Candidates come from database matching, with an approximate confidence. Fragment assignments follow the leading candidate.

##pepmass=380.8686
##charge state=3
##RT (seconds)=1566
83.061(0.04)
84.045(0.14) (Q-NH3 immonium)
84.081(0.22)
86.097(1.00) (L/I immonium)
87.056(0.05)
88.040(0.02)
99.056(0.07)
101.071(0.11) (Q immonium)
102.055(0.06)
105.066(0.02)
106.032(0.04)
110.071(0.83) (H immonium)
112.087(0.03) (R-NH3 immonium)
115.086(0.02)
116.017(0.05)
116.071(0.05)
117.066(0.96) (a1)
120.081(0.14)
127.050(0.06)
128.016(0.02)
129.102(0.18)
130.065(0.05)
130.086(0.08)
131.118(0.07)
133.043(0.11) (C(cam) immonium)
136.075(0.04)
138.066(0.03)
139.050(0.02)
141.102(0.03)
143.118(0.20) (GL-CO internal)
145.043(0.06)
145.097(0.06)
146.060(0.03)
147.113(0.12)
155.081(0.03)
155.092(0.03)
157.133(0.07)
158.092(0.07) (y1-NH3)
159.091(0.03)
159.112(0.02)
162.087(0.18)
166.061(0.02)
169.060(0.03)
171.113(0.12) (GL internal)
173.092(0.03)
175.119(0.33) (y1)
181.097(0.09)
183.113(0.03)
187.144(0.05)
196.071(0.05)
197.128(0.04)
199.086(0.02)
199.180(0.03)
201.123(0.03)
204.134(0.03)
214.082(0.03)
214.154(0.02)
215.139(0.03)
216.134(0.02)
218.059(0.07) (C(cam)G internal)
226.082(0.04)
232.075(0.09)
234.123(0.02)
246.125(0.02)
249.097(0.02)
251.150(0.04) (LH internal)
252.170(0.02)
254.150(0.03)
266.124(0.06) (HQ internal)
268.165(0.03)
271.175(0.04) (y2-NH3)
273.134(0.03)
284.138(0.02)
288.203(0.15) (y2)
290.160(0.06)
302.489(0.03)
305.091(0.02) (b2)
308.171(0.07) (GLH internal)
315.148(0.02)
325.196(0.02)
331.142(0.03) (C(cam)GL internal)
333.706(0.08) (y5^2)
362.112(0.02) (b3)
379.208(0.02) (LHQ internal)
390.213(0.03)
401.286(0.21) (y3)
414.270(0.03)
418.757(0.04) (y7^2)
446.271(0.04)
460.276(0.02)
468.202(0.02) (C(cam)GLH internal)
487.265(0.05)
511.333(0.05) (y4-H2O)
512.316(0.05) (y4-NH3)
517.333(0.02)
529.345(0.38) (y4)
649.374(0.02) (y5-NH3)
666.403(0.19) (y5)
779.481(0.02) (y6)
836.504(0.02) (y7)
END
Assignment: (cam)-SC(cam)GLHQLLR
Confidence: highly likely, 90%
Calculated mass: 1139.5870 Da | Error: -2.6 ppm | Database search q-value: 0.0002

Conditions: The sample was prepared from Homo sapiens. Conditions of this sample: material: Achilles tendon biopsy; clinical group: acute Achilles tendon rupture; method: C18 nanoLC, Q Exactive HF, data-dependent HCD. Protease for the digest: trypsin. Fragmentation mode: HCD.